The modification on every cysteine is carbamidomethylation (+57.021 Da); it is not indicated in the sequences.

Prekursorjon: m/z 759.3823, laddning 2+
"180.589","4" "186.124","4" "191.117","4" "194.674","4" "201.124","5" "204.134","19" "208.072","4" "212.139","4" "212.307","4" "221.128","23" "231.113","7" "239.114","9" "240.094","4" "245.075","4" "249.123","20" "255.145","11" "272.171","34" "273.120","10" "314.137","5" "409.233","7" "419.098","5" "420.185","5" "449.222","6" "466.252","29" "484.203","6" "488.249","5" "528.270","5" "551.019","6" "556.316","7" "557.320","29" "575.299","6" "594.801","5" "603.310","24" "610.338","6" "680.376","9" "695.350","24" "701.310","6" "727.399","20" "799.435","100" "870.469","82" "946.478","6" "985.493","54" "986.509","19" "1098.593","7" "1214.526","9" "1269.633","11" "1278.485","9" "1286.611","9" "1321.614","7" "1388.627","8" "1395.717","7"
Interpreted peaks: 272.171 (y2 +PR); 409.233 (y3 +H); 466.252 (y4 +G); 603.310 (y5 +H); 799.435 (y7 +PV); 870.469 (y8 +A); 985.493 (y9 +D); 1098.593 (y10 +L); 1269.633 (y12 +GN); 249.123 (b2 +FT); 420.185 (b4 +GN); 255.145 (y2-17); 449.222 (y4-17); 231.113 (b2-18); 221.128 (a2); 273.120 (int. TGN); 528.270 (int. PVHGH)
Proposed sequence: FTGNLDAPVHGHPR
Certainty: confident
Chemical formula: C67H100N22O19
Theoretical neutral mass: 1516.7535 Da
Precursor error: -2.3 ppm
Explained intensity: 61%
Bond coverage: 9 of 13
Organism: Leishmania mexicana
Neutral mass: 1516.750 Da

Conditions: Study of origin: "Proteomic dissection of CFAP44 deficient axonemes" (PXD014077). Organism of origin: Leishmania mexicana MHOM/GT/2001/U1103. Digestion enzyme: trypsin. How were the spectra acquired? On Q Exactive, using HCD.